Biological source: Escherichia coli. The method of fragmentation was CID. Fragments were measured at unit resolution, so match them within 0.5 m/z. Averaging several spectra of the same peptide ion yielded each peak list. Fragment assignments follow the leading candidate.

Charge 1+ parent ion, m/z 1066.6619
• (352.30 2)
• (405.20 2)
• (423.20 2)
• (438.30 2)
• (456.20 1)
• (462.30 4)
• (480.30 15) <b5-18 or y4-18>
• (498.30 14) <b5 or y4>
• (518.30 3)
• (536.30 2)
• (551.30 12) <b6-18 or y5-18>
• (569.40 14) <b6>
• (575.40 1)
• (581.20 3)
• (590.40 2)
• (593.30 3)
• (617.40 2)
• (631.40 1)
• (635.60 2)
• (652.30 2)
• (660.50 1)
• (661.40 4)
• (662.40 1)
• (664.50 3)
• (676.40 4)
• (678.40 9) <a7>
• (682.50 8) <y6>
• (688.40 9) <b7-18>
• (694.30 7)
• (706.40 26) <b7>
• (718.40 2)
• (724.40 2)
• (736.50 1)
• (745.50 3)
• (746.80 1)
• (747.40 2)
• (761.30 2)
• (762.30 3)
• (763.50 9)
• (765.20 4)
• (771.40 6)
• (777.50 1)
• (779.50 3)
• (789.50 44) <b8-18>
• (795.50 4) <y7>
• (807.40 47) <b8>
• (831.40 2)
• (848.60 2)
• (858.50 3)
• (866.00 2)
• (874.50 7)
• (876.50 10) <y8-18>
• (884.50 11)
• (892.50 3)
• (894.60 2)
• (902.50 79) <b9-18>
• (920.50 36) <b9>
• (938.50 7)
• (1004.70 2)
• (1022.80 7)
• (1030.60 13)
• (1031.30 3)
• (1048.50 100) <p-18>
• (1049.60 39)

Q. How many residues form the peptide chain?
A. 10 residues in total.

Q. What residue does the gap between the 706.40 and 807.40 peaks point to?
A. The gap comes to 101.00. The residue that fits is threonine (T), residue mass 101.05.

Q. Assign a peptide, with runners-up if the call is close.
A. ATVILAHTIK (0.99)

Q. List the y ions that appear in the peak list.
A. y6 and y7.

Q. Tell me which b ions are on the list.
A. b6, b7, b8 and b9.

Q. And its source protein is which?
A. Pyruvate dehydrogenase E1 component (aceE, P0AFG8), residues 384 to 393.

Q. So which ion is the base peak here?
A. The peak at m/z 1048.50 comes from p-18, that is, the whole peptide after loss of water.